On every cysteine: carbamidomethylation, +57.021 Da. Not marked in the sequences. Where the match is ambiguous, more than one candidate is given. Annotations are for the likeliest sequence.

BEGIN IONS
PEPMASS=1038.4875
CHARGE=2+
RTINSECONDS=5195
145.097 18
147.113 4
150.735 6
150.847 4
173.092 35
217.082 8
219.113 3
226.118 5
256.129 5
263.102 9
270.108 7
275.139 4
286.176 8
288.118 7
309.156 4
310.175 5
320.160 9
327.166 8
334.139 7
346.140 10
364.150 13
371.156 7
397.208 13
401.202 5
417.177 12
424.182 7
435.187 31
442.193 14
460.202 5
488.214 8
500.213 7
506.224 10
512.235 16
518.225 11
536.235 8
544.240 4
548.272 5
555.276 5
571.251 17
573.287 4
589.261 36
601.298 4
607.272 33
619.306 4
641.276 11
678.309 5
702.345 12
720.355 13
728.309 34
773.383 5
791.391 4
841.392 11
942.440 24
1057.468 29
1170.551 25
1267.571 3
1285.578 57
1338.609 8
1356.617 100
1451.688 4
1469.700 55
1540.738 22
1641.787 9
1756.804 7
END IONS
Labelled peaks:
147.113  y(1) +K
310.175  y(2) +Y
397.208  y(3) +S
512.235  y(4) +D
641.276  y(5) +E
728.309  y(6) +S
841.392  y(7) +L
942.440  y(8) +T
1057.468  y(9) +D
1170.551  y(10) +L
1285.578  y(11) +D
1356.617  y(12) +A
1469.700  y(13) +I
1540.738  y(14) +A
1641.787  y(15) +T
1756.804  y(16) +D
173.092  b(2) +TA
320.160  b(3) +F
435.187  b(4) +D
536.235  b(5) +T
607.272  b(6) +A
720.355  b(7) +I
791.391  b(8) +A
1267.571  y(11)-H2O
1338.609  y(12)-H2O
1451.688  y(13)-H2O
417.177  b(4)-H2O
518.225  b(5)-H2O
589.261  b(6)-H2O
702.345  b(7)-H2O
773.383  b(8)-H2O
145.097  a(2)
217.082  DT internal
219.113  AF internal
263.102  FD internal
270.108  DTA-H2O internal
286.176  TAI internal
288.118  DTA internal
334.139  AFD internal
346.140  FDT-H2O internal
364.150  FDT internal
401.202  DTAI internal
Assignment: TAFDTAIADLDTLSEDSYK
Certainty: 99%
PTMs: none | Formula: C90H138N20O36 | Organism: Porites lobata | Measured neutral mass: 2074.960 Da | Order not fixed by the main ion series: T1-A2

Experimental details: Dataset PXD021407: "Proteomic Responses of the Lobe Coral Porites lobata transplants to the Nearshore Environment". Species of origin: Porites lobata. Sample details: material: coral fragment; extract: host S9 post-mitochondrial protein fraction, tryptic digest. The enzyme used for digestion was trypsin. Fragmentation: HCD; instrument: Q Exactive.